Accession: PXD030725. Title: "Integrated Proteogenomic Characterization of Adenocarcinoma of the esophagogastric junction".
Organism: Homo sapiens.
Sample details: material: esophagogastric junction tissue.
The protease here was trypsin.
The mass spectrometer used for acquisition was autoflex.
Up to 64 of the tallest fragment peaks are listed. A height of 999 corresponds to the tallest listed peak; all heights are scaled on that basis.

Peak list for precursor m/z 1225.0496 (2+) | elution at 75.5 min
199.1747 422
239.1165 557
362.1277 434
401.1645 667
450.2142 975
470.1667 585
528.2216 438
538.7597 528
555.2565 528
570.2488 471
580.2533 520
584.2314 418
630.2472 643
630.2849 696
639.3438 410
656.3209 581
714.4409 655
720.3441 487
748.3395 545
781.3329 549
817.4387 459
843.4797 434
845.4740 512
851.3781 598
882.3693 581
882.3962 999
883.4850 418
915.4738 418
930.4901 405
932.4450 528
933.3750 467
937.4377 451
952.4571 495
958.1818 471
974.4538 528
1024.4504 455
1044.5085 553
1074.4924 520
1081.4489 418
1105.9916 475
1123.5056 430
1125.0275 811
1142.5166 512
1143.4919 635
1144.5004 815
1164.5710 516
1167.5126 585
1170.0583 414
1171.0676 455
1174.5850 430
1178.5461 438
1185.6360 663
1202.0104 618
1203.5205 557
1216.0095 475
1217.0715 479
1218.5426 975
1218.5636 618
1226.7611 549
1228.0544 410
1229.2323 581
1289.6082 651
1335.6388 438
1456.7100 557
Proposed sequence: GNTC[+57.0215]LENGSFLLNFTGC[+57.0215]AVC[+57.0215]SK, 0.60
Fragment annotation:
781.3329: y7
882.3693: y8 +T
1143.4919: y10 +NF
933.3750: b9
528.2216: b5-H2O
1289.6082: b12-NH3
1144.5004: y10 iso1